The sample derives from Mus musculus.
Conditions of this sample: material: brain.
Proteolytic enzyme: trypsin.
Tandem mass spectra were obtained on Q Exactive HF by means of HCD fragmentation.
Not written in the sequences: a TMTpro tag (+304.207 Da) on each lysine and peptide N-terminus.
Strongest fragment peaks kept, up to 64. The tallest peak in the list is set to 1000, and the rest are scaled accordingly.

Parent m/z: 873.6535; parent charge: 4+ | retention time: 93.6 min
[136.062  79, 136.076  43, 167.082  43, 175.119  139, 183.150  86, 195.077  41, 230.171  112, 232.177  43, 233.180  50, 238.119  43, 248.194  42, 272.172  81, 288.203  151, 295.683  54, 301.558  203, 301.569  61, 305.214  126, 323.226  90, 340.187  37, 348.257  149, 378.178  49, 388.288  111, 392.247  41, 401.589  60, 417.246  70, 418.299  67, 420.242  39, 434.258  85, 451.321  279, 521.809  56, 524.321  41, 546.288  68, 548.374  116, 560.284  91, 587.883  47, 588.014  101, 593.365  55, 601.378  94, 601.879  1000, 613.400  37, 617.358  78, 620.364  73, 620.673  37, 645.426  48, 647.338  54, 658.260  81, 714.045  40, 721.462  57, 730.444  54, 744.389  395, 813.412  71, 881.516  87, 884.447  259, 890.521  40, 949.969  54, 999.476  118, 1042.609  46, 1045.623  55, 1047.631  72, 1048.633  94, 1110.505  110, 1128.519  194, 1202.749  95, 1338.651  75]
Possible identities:
1. ERPKT(+79.97)PPS(+79.97)NLS(+79.97)PIEDAS(+79.97)PTEELR: 0.98
Calculated mass: 3490.5722 Da; Precursor mass error: +3.6 ppm; Cleavages seen: 8 of 22; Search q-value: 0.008; Source protein: Protein piccolo (Pclo, Q9QYX7); Location: 1756-1778; Organism: Mus musculus; Order not shown by the fragments: P3-S17
Interpreted peaks:
[136.062  79 "?", 136.076  43 "?", 167.082  43 "?", 175.119  139 "y1", 183.150  86 "?", 195.077  41 "?", 230.171  112 "?", 232.177  43 "?", 233.180  50 "?", 238.119  43 "?", 248.194  42 "?", 272.172  81 "?", 288.203  151 "y2", 295.683  54 "b2^2", 301.558  203 "?", 301.569  61 "?", 305.214  126 "tag ion", 323.226  90 "?", 340.187  37 "int PIE", 348.257  149 "?", 378.178  49 "?", 388.288  111 "?", 392.247  41 "?", 401.589  60 "?", 417.246  70 "y3", 418.299  67 "?", 420.242  39 "?", 434.258  85 "b1", 451.321  279 "?", 521.809  56 "?", 524.321  41 "?", 546.288  68 "y4", 548.374  116 "?", 560.284  91 "?", 587.883  47 "?", 588.014  101 "?", 593.365  55 "?", 601.378  94 "?", 601.879  1000 "b5-H3PO4^2", 613.400  37 "?", 617.358  78 "?", 620.364  73 "?", 620.673  37 "?", 645.426  48 "?", 647.338  54 "y5", 658.260  81 "?", 714.045  40 "?", 721.462  57 "?", 730.444  54 "?", 744.389  395 "y6", 813.412  71 "y7-H3PO4", 881.516  87 "?", 884.447  259 "y8-H3PO4", 890.521  40 "?", 949.969  54 "?", 999.476  118 "y9-H3PO4", 1042.609  46 "?", 1045.623  55 "?", 1047.631  72 "?", 1048.633  94 "?", 1110.505  110 "?", 1128.519  194 "y10-H3PO4", 1202.749  95 "b5-H3PO4", 1338.651  75 "y12-H3PO4"]